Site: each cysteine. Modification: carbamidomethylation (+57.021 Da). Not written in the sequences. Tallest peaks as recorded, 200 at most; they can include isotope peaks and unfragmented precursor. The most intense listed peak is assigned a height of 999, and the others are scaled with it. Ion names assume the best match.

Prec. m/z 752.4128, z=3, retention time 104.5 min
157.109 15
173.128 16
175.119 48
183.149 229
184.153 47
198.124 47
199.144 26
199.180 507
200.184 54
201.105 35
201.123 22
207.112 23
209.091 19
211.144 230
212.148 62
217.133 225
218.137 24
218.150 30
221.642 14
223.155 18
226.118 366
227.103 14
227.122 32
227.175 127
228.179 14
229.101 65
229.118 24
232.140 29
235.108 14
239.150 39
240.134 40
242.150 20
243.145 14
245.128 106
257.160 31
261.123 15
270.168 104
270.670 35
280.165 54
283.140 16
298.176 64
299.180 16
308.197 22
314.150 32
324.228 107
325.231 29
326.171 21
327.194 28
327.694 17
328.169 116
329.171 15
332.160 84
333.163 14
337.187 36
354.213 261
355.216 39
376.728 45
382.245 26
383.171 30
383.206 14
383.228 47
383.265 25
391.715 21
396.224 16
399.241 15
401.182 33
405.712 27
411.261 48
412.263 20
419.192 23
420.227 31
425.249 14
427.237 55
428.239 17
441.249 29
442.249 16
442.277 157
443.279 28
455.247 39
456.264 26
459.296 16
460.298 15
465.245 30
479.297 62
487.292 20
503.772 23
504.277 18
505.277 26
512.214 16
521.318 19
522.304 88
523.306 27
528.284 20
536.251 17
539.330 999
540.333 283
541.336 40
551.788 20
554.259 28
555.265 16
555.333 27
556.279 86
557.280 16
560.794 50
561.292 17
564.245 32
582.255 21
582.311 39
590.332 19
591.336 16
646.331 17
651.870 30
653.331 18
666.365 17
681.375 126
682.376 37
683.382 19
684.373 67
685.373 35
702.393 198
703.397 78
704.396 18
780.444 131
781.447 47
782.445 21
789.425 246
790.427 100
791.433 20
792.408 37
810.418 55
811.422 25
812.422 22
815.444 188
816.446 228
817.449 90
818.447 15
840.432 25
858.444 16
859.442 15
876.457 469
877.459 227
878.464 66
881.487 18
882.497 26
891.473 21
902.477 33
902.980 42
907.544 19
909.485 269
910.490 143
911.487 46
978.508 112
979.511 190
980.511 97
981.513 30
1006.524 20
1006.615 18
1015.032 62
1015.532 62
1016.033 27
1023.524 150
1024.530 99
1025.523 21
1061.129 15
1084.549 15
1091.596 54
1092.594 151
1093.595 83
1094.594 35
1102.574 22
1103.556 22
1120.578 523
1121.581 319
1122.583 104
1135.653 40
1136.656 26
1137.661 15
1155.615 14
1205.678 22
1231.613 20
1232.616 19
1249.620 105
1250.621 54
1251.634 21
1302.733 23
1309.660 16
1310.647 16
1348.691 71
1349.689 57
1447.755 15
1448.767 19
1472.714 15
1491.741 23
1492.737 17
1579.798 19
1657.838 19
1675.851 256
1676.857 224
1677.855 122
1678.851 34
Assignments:
175.119,y1
232.140,y2
442.277,y4
221.642,y4^2
539.330,y5
270.168,y5^2
702.393,y6
789.425,y7
876.457,y8
1023.524,y9
1120.578,y10
560.794,y10^2
1249.620,y11
1348.691,y12
1447.755,y13
1675.851,y15
902.477,y16^2
1015.032,y18^2
227.175,b2
324.228,b3
907.544,b8
1006.615,b9
1135.653,b10
157.109,y1-H2O
425.249,y4-NH3
522.304,y5-NH3
858.444,y8-H2O
1102.574,y10-H2O
1103.556,y10-NH3
551.788,y10-H2O^2
1231.613,y11-H2O
1657.838,y15-H2O
1006.524,y18-NH3^2
396.224,b7-NH3^2
199.180,a2
183.149,int. IP-CO
198.124,int. PQ-CO
199.144,int. VV
201.105,int. PM-CO
201.123,int. VE-CO
207.112,int. FS-CO
209.091,int. EP-H2O
211.144,int. IP
217.133,int. PF-CO
226.118,int. PQ
227.103,int. EP
229.101,int. PM
229.118,int. VE
235.108,int. FS
245.128,int. PF
257.160,int. QK
261.123,int. YP
308.197,int. PPL
314.150,int. PFS-H2O
326.171,int. VEP
328.169,int. PMV
332.160,int. PFS
354.213,int. PQK
419.192,int. PFSS
427.237,int. PMVV
456.264,int. KPMV
556.279,int. PMVVE
582.255,int. PFSSY
653.331,int. PMVVEP
681.375,int. PQKPMV
184.153,int. IP-CO isotope
200.184,a2 isotope
212.148,int. IP isotope
218.137,int. PF-CO isotope
227.122,int. PQ isotope
228.179,b2 isotope
270.670,y5^2 isotope
325.231,b3 isotope
329.171,int. PMV isotope
333.163,int. PFS isotope
355.216,int. PQK isotope
428.239,int. PMVV isotope
443.279,y4 isotope
523.306,y5-NH3 isotope
540.333,y5 isotope
541.336,y5 2nd isotope
557.280,int. PMVVE isotope
561.292,y10^2 isotope
682.376,int. PQKPMV isotope
683.382,int. PQKPMV 2nd isotope
703.397,y6 isotope
704.396,y6 2nd isotope
790.427,y7 isotope
791.433,y7 2nd isotope
859.442,y8-H2O isotope
877.459,y8 isotope
878.464,y8 2nd isotope
902.980,y16^2 isotope
1015.532,y18^2 isotope
1016.033,y18^2 2nd isotope
1024.530,y9 isotope
1121.581,y10 isotope
1122.583,y10 2nd isotope
1136.656,b10 isotope
1137.661,b10 2nd isotope
1232.616,y11-H2O isotope
1250.621,y11 isotope
1251.634,y11 2nd isotope
1349.689,y12 isotope
1448.767,y13 isotope
1676.857,y15 isotope
1677.855,y15 2nd isotope
1678.851,y15 3rd isotope
Interpretation: LIPQKPMVVEPFSSYPPLGR [high, 99%]
PTMs: none; Bond coverage: 16 of 19; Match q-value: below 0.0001; Species: Dicentrarchus labrax; Measured neutral mass: 2254.217 Da; Residues the ladder does not order: P6-M7, P17-L18

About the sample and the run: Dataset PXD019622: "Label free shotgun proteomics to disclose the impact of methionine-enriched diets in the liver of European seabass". Material from Dicentrarchus labrax was analysed. Experimental condition: material: liver; time: 85 days of feeding. Cleavage enzyme: trypsin. These spectra were measured on Q Exactive.